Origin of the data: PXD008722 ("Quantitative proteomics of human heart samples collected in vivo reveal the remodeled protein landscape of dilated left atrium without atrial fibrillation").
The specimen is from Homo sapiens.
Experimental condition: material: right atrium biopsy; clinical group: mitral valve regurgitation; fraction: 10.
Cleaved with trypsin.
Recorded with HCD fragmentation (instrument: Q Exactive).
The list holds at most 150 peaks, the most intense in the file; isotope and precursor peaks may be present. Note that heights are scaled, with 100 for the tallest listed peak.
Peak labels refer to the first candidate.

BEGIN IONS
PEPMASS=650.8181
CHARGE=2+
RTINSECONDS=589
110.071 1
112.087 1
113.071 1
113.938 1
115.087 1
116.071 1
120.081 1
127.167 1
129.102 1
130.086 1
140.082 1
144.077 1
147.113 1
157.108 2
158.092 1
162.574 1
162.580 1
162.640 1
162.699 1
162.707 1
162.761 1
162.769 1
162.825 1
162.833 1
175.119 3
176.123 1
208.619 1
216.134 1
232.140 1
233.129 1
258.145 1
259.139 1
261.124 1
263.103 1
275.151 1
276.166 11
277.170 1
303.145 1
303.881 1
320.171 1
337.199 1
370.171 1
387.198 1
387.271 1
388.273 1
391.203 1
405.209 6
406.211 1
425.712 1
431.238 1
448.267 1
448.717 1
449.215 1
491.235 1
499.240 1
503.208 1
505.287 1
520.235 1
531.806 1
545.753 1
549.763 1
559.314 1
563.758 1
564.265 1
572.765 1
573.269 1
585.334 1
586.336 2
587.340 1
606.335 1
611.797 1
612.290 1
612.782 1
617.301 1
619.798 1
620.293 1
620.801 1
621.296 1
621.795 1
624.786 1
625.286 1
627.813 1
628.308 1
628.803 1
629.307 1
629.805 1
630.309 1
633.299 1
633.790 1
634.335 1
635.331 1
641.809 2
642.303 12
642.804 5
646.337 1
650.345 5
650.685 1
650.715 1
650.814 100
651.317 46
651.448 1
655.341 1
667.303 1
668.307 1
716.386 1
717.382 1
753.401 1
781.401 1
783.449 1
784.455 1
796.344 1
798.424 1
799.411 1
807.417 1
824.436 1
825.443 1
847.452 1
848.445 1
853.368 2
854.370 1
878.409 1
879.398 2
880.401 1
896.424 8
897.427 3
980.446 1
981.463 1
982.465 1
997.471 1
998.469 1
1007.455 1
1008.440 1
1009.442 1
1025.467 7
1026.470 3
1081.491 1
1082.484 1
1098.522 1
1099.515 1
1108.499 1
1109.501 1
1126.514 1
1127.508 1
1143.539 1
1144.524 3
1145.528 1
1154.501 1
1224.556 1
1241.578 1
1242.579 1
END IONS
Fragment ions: y1+ +R 175.119, y2+ +T 276.166, y3+ +E 405.209, y4+ +D 520.235, y5+ +F 667.303, y6+ +E 796.344, y7+ +G 853.368, y8+ +K 981.463, y8++ 491.235, y9+ +Y 1144.524, y9++ 572.765, b2+ +RY 320.171, b3+ +K 448.267, b4+ +G 505.287, b5+ +E 634.335, b6+ +F 781.401, b6++ 391.203, b7+ +D 896.424, b7++ 448.717, b8+ +E 1025.467, b9+ +T 1126.514, b9++ 563.758, y1-H2O+ 157.108, y1-NH3+ 158.092, y2-NH3+ 259.139, y3-H2O+ 387.198, y4-NH3+ 503.208, b2-NH3+ 303.145, b3-NH3+ 431.238, b5-NH3+ 617.301, b7-H2O+ 878.409, b7-NH3+ 879.398, b8-H2O+ 1007.455, b8-NH3+ 1008.440, b9-H2O+ 1108.499, a5+ 606.335, a6+ 753.401, a8+ 997.471, a9+ 1098.522, precursor-H2O++ 641.809, precursor-NH3++ 642.303, precursor++ 650.814, int FD 263.103, imm. R-NH3 112.087, imm. F 120.081, y1+ 13C 176.123, y2+ 13C 277.170, y3+ 13C 406.211, b7++ 13C 449.215, b9++ 13C 564.265, y9++ 13C 573.269, precursor-NH3++ 13C 642.804, precursor++ 13C 651.317, y5+ 13C 668.307, y7+ 13C 854.370, b7-NH3+ 13C 880.401, b7+ 13C 897.427, y8+ 13C 982.465, a8+ 13C 998.469, b8-NH3+ 13C 1009.442, b8+ 13C 1026.470, b9-H2O+ 13C 1109.501, b9+ 13C 1127.508, y9+ 13C 1145.528
Matches:
* RYKGEFDETR [very high, 99%]
Mods: none
Molecular formula: C56H85N17O19
Cleavages seen: 9 of 9
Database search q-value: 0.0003
Protein match: Myomesin-1 (MYOM1, P52179)
Precursor neutral mass: 1299.622 Da
Order not shown by the fragments: none